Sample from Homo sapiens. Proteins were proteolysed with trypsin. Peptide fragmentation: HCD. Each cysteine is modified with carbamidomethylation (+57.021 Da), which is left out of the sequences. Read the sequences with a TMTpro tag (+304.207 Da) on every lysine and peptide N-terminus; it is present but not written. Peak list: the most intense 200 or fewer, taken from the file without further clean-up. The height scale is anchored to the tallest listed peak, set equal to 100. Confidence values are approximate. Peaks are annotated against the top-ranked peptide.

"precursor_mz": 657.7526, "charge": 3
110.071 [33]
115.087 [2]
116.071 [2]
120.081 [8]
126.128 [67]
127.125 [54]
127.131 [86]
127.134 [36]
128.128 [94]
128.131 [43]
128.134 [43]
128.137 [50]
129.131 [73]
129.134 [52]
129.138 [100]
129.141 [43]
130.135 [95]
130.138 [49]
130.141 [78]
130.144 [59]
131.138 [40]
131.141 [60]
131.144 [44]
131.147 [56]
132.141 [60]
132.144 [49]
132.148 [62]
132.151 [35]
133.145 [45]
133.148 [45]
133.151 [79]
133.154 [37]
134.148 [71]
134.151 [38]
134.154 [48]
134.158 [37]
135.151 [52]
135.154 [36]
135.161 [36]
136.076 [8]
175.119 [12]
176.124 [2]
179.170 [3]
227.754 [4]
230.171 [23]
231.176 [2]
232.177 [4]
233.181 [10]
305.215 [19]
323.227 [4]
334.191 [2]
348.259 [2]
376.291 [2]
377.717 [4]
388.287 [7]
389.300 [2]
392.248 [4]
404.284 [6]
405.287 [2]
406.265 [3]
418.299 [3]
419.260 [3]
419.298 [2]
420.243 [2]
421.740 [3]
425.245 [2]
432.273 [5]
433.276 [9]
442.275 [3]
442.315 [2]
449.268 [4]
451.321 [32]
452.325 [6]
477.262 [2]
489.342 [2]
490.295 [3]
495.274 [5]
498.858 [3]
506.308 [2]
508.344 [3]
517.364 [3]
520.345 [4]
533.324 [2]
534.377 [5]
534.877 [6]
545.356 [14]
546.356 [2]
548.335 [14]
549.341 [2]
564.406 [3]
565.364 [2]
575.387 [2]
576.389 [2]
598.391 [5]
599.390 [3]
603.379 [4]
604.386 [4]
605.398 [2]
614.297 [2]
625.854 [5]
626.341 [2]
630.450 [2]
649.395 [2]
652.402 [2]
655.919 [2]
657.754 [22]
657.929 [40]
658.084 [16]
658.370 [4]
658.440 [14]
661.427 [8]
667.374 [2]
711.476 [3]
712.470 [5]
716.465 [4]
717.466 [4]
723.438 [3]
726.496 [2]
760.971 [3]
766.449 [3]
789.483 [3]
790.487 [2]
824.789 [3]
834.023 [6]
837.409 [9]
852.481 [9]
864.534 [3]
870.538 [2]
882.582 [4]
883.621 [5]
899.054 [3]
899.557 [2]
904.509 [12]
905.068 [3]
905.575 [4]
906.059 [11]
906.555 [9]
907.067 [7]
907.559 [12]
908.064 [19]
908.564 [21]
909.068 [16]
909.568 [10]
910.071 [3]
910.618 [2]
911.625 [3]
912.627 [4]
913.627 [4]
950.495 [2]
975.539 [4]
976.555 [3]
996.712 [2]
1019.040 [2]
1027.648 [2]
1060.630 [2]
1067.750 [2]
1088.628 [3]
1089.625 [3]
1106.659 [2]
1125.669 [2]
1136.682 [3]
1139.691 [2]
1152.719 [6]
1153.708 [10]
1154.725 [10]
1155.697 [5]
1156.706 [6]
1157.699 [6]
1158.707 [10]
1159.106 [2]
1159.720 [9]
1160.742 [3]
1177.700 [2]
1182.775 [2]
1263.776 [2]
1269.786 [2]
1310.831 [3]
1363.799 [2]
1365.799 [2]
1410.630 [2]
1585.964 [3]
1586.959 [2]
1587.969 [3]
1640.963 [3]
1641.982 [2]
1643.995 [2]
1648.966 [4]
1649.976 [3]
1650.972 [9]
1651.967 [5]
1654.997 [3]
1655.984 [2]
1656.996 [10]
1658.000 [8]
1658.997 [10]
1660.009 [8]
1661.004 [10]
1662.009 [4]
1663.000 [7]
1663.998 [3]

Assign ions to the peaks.
tag reporter	129.138
tag reporter	130.135
tag reporter	128.128
tag reporter	127.131
tag reporter	133.151
tag reporter	130.141
tag reporter	129.131
tag reporter	134.148
tag reporter	126.128
tag reporter	132.148
tag reporter	131.141
tag reporter	132.141
tag reporter	130.144
tag reporter	131.147
tag reporter	127.125
tag reporter	129.134
tag reporter	135.151
tag reporter	128.137
tag reporter	130.138
tag reporter	132.144
tag reporter	134.154
tag reporter	133.148
tag reporter	133.145
tag reporter	131.144
tag reporter	129.141
tag reporter	128.131
tag reporter	128.134
tag reporter	131.138
tag reporter	134.151
tag reporter	133.154
tag reporter	134.158
tag reporter	135.161
tag reporter	127.134
tag reporter	135.154
tag reporter	132.151
y1	451.321
precursor(3+)	657.754
cleaved tag	305.215
precursor(3+) 13C	658.084
b3	548.335
b6	904.509
b4	661.427
y1 13C	452.325
y4(2+) 13C	534.877
y2	883.621
y4(2+)	534.377
y7(2+)	712.470
b1	392.248
a3	520.345
b7	975.539
b2	449.268
b9(2+)	760.971
b5	789.483
b8	1088.628
b8 13C	1089.625
y6	1310.831
y3(2+)	498.858
y5	1182.775
b5 13C	790.487
y6(2+)	655.919
y3	996.712
y4	1067.750
y2(2+)	442.315
b3 13C	549.341
a8	1060.630

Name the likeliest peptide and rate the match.
#1 SGVIQDALKK | 99%

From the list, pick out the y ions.
y1, y2, y3, y4, y5, y6 and y7.

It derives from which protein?
Kinectin (KTN1, Q86UP2), residues 312 to 321.